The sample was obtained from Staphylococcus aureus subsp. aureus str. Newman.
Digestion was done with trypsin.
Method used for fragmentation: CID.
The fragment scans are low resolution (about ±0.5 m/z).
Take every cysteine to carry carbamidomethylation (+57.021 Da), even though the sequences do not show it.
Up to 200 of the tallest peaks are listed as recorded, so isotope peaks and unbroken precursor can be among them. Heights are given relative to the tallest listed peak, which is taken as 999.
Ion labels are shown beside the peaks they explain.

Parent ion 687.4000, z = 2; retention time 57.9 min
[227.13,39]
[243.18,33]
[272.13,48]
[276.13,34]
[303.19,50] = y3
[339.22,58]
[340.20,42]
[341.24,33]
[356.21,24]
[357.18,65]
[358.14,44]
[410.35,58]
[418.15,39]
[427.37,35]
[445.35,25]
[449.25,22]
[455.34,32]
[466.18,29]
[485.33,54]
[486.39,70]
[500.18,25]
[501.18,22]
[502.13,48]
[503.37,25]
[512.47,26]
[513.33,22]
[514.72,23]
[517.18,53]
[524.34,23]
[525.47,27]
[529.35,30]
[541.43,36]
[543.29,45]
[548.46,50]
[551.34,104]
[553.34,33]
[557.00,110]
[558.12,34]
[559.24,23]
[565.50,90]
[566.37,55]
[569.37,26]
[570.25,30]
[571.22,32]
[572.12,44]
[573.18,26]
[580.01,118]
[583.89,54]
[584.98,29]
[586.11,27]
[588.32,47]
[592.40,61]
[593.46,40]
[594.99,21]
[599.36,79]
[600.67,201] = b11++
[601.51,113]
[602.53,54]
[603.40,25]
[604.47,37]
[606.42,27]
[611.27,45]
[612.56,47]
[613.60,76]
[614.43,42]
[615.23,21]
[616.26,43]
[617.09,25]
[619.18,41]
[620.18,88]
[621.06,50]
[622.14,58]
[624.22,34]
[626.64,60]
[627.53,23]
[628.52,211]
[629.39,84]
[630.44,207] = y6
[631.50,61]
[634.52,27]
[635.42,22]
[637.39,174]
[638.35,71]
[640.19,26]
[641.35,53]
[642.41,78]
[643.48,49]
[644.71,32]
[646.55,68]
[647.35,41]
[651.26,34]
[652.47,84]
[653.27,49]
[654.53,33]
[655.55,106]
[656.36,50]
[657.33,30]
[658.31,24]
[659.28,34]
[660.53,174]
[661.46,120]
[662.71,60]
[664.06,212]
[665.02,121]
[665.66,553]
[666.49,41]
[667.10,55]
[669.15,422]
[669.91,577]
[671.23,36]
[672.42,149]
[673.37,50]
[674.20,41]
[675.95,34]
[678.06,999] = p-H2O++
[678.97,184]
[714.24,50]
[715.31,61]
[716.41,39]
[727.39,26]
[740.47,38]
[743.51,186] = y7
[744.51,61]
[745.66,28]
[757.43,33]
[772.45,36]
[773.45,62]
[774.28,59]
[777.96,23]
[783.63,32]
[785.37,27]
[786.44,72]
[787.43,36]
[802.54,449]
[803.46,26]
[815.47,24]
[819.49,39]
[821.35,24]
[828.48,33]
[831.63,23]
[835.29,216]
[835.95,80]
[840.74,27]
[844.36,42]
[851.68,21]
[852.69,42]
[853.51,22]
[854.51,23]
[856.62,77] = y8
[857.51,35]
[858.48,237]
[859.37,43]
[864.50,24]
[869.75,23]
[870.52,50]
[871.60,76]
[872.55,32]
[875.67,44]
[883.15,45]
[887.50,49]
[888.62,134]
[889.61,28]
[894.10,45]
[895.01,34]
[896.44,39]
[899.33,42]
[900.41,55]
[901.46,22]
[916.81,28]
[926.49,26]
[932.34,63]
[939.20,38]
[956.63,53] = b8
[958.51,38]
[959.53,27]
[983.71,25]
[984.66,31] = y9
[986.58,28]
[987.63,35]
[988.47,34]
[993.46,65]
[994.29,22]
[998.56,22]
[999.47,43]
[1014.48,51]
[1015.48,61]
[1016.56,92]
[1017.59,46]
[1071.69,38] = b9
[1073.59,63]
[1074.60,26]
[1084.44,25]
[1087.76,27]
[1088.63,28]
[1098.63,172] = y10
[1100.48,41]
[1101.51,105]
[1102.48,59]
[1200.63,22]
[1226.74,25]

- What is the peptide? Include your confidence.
  1. FKNQILLVDGAR (near certain, 99%)

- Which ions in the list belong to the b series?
  b8, b9 and b11.

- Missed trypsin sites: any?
  The chain stayed uncut after K2, which makes 1.

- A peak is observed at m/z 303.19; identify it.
  m/z 303.19 is assigned as y3, that is, the last 3 residues (GAR), charge 1+.